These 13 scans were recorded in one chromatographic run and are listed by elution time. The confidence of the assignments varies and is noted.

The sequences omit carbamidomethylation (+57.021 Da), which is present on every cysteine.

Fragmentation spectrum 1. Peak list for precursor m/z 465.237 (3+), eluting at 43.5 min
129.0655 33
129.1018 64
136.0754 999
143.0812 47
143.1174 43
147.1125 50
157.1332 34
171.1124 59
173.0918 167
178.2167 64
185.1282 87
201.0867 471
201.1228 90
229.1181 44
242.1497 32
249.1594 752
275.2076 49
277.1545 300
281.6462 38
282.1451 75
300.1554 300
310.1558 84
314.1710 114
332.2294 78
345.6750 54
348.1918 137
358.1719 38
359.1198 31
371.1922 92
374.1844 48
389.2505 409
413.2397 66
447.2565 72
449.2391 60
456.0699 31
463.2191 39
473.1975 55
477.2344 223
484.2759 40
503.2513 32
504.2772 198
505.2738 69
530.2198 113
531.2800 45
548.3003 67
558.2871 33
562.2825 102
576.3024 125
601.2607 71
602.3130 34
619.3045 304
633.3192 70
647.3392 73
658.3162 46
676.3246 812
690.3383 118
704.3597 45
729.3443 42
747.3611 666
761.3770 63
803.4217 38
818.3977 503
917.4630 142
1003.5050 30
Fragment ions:
m/z 129.0655: internal AG
m/z 129.1018: y1-H2O
m/z 136.0754: immonium Y
m/z 143.0812: internal AA
m/z 143.1174: internal VA-CO
m/z 147.1125: y1
m/z 157.1332: internal LA-CO
m/z 171.1124: internal VA
m/z 173.0918: internal AE-CO
m/z 185.1282: internal LA
m/z 201.0867: internal AE
m/z 201.1228: internal EV-CO
m/z 229.1181: internal EV
m/z 242.1497: internal VAA
m/z 249.1594: a2
m/z 277.1545: b2
m/z 282.1451: internal AEV-H2O
m/z 300.1554: internal AEV
m/z 310.1558: y4++
m/z 314.1710: internal LAE
m/z 348.1918: b3
m/z 358.1719: internal DK[GG]
m/z 359.1198: internal AGDD
m/z 371.1922: internal AEVA
m/z 374.1844: y6++
m/z 389.2505: y2
m/z 413.2397: internal LAEV
m/z 449.2391: a4
m/z 473.1975: internal DDK[GG]
m/z 477.2344: b4
m/z 504.2772: y3
m/z 530.2198: internal GDDK[GG]
m/z 558.2871: b5-H2O
m/z 576.3024: b5
m/z 619.3045: y4
m/z 647.3392: b6
m/z 658.3162: y5-H2O
m/z 676.3246: y5
m/z 747.3611: y6
m/z 818.3977: y7
m/z 917.4630: y8
ID: YLAEVAAGDDK[GG]K
Certainty: almost certain
Alternatives: n/a
Intensity explained: 86%; Cleavages seen: 10 of 11; Order taken from the database: Y1-L2

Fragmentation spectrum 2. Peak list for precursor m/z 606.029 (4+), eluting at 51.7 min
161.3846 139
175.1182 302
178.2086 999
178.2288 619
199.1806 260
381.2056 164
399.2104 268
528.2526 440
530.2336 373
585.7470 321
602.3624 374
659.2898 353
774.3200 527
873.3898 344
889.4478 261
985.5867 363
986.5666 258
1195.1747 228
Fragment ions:
m/z 175.1182: y1
m/z 399.2104: y3
m/z 528.2526: y4
m/z 530.2336: y9++
m/z 585.7470: y10-NH3++
m/z 659.2898: y5
m/z 774.3200: y6
m/z 873.3898: y7
ID: K[GG]LCFKENAEQGEVDMESHR
Certainty: about even
Alternatives: KLCFK[GG]ENAEQGEVDMESHR (about even)
Positional isomers that this scan does not fully resolve.

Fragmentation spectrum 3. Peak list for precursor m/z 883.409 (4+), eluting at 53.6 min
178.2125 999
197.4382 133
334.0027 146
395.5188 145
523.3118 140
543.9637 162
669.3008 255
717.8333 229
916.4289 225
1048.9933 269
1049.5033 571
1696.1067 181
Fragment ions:
m/z 669.3008: y12++
m/z 717.8333: b10++
m/z 916.4289: b13++
m/z 1048.9933: b16++
m/z 1049.5033: b16++ 13C
ID: RRPHK[GG]EEEEEAYYPPAPPPYSETDSQASR
Certainty: about even
Alternatives: n/a

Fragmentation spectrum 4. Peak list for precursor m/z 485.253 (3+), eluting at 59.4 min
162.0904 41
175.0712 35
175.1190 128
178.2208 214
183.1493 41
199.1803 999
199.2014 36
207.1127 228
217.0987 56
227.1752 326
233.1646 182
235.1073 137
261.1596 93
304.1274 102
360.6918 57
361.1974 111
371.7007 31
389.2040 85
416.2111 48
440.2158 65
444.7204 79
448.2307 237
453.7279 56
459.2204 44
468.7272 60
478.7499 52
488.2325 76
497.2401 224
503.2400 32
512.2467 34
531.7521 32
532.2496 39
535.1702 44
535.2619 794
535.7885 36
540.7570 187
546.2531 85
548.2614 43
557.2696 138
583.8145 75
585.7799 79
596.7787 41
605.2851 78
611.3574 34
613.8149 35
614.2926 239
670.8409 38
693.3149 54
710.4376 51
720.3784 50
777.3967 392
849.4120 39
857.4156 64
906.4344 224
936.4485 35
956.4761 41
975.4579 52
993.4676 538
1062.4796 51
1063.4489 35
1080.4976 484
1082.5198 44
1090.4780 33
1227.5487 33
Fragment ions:
m/z 175.0712: internal SS
m/z 175.1190: y1
m/z 199.1803: a2
m/z 207.1127: internal FS-CO
m/z 217.0987: internal FS-H2O
m/z 227.1752: b2
m/z 233.1646: internal LF-CO
m/z 235.1073: internal FS
m/z 261.1596: internal LF
m/z 361.1974: y2
m/z 389.2040: y5++
m/z 444.7204: y6-H2O++
m/z 448.2307: y3
m/z 453.7279: y6++
m/z 459.2204: internal SEK[GG]
m/z 488.2325: y7-H2O++
m/z 497.2401: y7++
m/z 531.7521: y8-H2O++
m/z 532.2496: y8-NH3++
m/z 535.2619: y4
m/z 540.7570: y8++
m/z 546.2531: internal SSEK[GG]
m/z 605.2851: y9-H2O++
m/z 614.2926: y9++
m/z 670.8409: y10++
m/z 777.3967: y5
m/z 906.4344: y6
m/z 975.4579: y7-H2O
m/z 993.4676: y7
m/z 1080.4976: y8
ID: LLFSSEK[GG]SSWR
Certainty: almost certain
Alternatives: n/a
Intensity explained: 77%; Cleavages seen: 10 of 10; Order taken from the database: none

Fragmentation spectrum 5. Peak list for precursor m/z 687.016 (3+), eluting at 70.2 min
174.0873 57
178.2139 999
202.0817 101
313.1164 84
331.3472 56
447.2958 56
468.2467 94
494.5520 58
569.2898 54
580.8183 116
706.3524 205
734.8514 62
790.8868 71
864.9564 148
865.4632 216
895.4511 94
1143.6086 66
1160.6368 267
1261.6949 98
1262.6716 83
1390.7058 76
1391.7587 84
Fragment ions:
m/z 174.0873: a2
m/z 202.0817: b2
m/z 313.1164: b3-H2O
m/z 468.2467: internal PAGLE
m/z 569.2898: internal PAGLET
m/z 580.8183: y9++
m/z 864.9564: y15++
m/z 865.4632: y15++ 13C
m/z 1143.6086: y9-NH3
m/z 1160.6368: y9
m/z 1261.6949: y10
m/z 1390.7058: y11
ID: NSEPAGLETPEAK[GG]VLFDK
Certainty: highly likely
Alternatives: NSEPAGLETPEAKVLFDK[GG] (less likely)
Positional isomers that this scan does not fully resolve.
Intensity explained: 44%; Cleavages seen: 5 of 17; Order taken from the database: N1-S2, P4-L7, P10-K18

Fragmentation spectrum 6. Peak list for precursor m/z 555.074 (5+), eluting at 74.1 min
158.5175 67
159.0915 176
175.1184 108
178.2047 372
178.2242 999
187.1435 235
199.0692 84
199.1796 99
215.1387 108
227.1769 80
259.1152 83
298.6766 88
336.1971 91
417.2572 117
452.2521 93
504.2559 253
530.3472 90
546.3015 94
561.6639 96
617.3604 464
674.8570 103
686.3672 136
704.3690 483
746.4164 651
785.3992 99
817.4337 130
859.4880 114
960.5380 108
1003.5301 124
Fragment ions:
m/z 175.1184: y1
m/z 417.2572: y2
m/z 504.2559: b5-H2O
m/z 530.3472: y3
m/z 704.3690: b7-H2O
m/z 746.4164: y5
m/z 859.4880: y6
m/z 960.5380: y7
ID: EAIHALSSSEDGGHIFCTLESLK[GG]R
Certainty: highly likely
Alternatives: n/a
Intensity explained: 33%; Cleavages seen: 6 of 23; Order taken from the database: E1-C17, E20-S21

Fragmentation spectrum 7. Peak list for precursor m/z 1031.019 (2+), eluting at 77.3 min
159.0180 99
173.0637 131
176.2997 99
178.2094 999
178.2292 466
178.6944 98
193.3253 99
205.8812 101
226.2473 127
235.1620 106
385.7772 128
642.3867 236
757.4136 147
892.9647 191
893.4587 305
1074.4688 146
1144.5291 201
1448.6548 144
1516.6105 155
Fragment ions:
m/z 642.3867: y6
m/z 757.4136: y7
m/z 892.9647: y15++
m/z 893.4587: y15++ 13C
ID: EFPGFLENQK[GG]DPLAVDK
Certainty: about even
Alternatives: n/a

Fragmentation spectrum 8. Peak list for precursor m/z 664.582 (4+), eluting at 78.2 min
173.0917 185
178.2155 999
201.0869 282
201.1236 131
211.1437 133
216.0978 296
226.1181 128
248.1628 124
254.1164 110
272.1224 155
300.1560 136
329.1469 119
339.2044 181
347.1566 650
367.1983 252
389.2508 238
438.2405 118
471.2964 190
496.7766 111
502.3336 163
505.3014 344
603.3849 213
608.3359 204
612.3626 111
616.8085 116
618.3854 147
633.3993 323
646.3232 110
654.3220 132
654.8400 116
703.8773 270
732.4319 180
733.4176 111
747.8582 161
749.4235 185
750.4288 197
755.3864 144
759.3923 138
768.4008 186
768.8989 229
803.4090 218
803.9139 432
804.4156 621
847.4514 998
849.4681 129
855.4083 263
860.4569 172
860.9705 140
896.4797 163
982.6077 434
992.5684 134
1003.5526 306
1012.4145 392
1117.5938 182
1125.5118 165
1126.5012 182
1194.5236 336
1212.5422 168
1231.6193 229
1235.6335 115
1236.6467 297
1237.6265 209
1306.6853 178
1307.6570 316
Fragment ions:
m/z 216.0978: b2
m/z 389.2508: y2
m/z 502.3336: y3
m/z 603.3849: y4
m/z 732.4319: y5
m/z 847.4514: y6
m/z 855.4083: b15++
m/z 1003.5526: y8
m/z 1012.4145: b8
m/z 1117.5938: y9
m/z 1125.5118: b9
m/z 1194.5236: b10-H2O
m/z 1212.5422: b10
m/z 1231.6193: y10
ID: SQYAHYFDLSLVNNGVDETLK[GG]K
Certainty: highly likely
Alternatives: SQYAHYFDLSLVNNGVDETLKK[GG] (less likely)
Positional isomers that this scan does not fully resolve.
Intensity explained: 27%; Cleavages seen: 13 of 21; Order taken from the database: S1-Q2, Y3-D8, L11-V12, K21-K22

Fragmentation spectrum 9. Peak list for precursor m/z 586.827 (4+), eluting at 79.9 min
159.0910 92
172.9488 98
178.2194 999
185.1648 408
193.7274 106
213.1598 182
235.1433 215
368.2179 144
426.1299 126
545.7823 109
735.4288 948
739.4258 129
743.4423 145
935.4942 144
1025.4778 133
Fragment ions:
m/z 185.1648: a2
m/z 213.1598: b2
m/z 368.2179: y6++
m/z 426.1299: internal YDM[Oxidation]
m/z 735.4288: y6
m/z 935.4942: y15++
ID: VLYVYDM[Oxidation]LAGK[GG]LIPVHQVR
Certainty: about even
Alternatives: n/a

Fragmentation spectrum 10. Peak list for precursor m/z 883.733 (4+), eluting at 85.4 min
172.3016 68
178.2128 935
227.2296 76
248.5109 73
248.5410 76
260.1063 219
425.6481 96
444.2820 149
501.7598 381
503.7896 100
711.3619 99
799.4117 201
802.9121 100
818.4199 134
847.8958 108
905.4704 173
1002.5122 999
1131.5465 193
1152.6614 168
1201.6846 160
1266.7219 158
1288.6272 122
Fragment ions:
m/z 444.2820: internal KTIT
m/z 501.7598: y9++
m/z 818.4199: y7
m/z 905.4704: y8
m/z 1002.5122: y9
m/z 1131.5465: y10
ID: LRGGMQIFVK[GG]TLTGKTITLEVEPSDTIENVK
Certainty: less likely
Alternatives: LRGGMQIFVKTLTGK[GG]TITLEVEPSDTIENVK (less likely)
Positional isomers that this scan does not fully resolve.

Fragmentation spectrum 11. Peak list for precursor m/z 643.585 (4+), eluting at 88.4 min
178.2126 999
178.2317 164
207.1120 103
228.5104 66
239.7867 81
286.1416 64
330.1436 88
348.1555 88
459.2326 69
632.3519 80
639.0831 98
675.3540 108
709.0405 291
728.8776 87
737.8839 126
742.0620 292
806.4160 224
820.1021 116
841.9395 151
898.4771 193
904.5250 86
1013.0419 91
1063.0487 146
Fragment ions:
m/z 286.1416: internal DLG
m/z 330.1436: b3-H2O
m/z 348.1555: b3
m/z 632.3519: y16+++
m/z 639.0831: prec-H2O++++
m/z 675.3540: y17+++
m/z 709.0405: y18+++
m/z 728.8776: y12-H2O++
m/z 737.8839: y12++
m/z 742.0620: y19+++
m/z 806.4160: y13++
m/z 820.1021: y21+++
m/z 841.9395: y14++
m/z 898.4771: y15++
m/z 1063.0487: y18++
ID: [Acetyl]-ASFVTEVLAHSGRLEK[GG]EDLGTR
Certainty: highly likely
Alternatives: n/a
Intensity explained: 56%; Cleavages seen: 9 of 21; Order taken from the database: S2-F3, S11-R22

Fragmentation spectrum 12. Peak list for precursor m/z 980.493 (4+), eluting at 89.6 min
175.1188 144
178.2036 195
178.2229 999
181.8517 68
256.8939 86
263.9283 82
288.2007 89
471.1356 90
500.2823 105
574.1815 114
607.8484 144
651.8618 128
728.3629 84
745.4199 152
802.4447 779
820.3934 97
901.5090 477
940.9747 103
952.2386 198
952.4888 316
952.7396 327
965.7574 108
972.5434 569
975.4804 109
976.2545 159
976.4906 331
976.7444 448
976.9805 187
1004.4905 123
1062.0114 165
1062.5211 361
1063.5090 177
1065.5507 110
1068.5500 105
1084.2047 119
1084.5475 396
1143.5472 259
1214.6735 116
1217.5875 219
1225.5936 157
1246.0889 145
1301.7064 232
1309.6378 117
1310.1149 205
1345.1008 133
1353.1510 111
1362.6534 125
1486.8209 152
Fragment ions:
m/z 175.1188: y1
m/z 288.2007: y2
m/z 500.2823: internal SK[GG]AV
m/z 607.8484: y10++
m/z 745.4199: y6
m/z 802.4447: y7
m/z 901.5090: y8
m/z 952.7396: y33++++
m/z 972.5434: y9
m/z 976.2545: prec-NH3++++
m/z 1004.4905: b18++
m/z 1062.0114: b19++
m/z 1062.5211: b19++ 13C
m/z 1065.5507: b10
m/z 1068.5500: y18-NH3++
m/z 1084.2047: y28+++
m/z 1084.5475: y28+++ 13C
m/z 1143.5472: b20++
m/z 1214.6735: y10
m/z 1301.7064: y11
m/z 1309.6378: b23++
m/z 1353.1510: b24++
m/z 1486.8209: y13
ID: [Gln->pyro-Glu]-QMLQGKPLADTMRPDTLQDYFGQSK[GG]AVGQDTLLR
Certainty: highly likely
Alternatives: n/a
Intensity explained: 52%; Cleavages seen: 15 of 33; Order taken from the database: M2-K6, P7-D10, T11-Q18, G22-Q23, Q29-L32

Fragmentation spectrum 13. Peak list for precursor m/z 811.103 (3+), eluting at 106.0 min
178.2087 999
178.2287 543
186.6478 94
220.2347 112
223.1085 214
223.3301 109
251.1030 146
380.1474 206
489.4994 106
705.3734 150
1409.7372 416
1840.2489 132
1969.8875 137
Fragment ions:
m/z 223.1085: a2
m/z 251.1030: b2
m/z 380.1474: b3
m/z 705.3734: y12++
m/z 1409.7372: y12
ID: SYELGVLFLPSAFGLDSFK[GG]VK
Certainty: about even
Alternatives: SYELGVLFLPSAFGLDSFKVK[GG] (less likely)
Positional isomers that this scan does not fully resolve.

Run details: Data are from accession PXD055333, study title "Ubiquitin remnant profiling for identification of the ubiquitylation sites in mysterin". This sample is of Homo sapiens origin. Experimental condition: strain: HEK293T; material: cells; genotype: mysterin wild type overexpression; extract: K-ε-GG ubiquitin remnant peptide enrichment. Digestion: trypsin. Fragment spectra were generated by HCD and measured on Orbitrap Fusion Lumos.